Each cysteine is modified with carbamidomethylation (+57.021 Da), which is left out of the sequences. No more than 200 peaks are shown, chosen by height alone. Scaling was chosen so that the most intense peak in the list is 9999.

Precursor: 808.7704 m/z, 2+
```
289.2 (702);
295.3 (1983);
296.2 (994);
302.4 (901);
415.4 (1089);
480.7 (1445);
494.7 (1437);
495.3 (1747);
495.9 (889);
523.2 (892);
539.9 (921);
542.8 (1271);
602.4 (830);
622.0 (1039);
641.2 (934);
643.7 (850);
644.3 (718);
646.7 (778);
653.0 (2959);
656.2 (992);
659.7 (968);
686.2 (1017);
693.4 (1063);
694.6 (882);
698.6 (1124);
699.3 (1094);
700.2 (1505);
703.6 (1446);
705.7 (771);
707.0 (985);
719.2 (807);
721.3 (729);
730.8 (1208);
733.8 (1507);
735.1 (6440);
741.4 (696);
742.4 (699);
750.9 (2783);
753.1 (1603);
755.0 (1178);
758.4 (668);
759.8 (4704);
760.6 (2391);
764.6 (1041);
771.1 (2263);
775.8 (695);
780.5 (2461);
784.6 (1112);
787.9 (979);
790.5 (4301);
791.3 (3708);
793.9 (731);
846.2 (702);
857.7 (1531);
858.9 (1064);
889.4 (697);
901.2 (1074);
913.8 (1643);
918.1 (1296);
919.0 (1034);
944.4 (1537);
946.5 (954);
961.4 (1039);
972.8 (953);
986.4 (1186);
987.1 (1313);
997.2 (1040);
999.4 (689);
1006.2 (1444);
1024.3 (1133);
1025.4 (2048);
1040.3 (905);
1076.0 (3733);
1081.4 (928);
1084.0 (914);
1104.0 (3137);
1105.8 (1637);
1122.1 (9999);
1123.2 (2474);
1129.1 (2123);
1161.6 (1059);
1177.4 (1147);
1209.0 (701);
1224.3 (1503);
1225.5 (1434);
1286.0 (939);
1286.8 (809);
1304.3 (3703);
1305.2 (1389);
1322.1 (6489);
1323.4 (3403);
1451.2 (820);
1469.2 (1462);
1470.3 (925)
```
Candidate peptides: {"EES(ph)DDDM(ox)GFSLFE": "confident, 99%"}
Mods: phosphorylation on S3 and oxidation on M7
Calculated monoisotopic mass: 1615.5273 Da
Mass error: -0.7 ppm
Backbone bonds with an ion: 7 of 12
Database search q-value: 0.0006
Measured neutral mass: 1615.526 Da
Assigned peaks: y4 at 495.3, b5 at 656.2, y6 at 699.3, b6-H2O at 753.1, p-H3PO4++ at 759.8, b6 at 771.1, y7 at 846.2, b7 at 918.1, y8 at 961.4, b9-H3PO4 at 1024.3, y9 at 1076.0, b9-H2O at 1104.0, b9 at 1122.1, b9 iso1 at 1123.2, b10 at 1209.0, b11-H3PO4 at 1224.3, b11-H3PO4 iso1 at 1225.5, b11-H2O at 1304.3, b11-H2O iso1 at 1305.2, b11 at 1322.1

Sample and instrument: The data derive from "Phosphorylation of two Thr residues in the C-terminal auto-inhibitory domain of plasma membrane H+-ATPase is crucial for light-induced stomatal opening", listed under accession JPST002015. In terms of species, the sample is from Arabidopsis thaliana. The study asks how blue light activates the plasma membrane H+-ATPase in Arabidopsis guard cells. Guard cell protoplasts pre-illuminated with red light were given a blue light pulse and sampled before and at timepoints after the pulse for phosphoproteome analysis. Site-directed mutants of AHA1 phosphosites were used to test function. Sample details: material: guard cell protoplasts; extract: phosphopeptides (HAMMOC enrichment). The protease here was trypsin. MS used: LTQ Orbitrap. Fragments were measured at unit resolution, so match them within 0.5 m/z.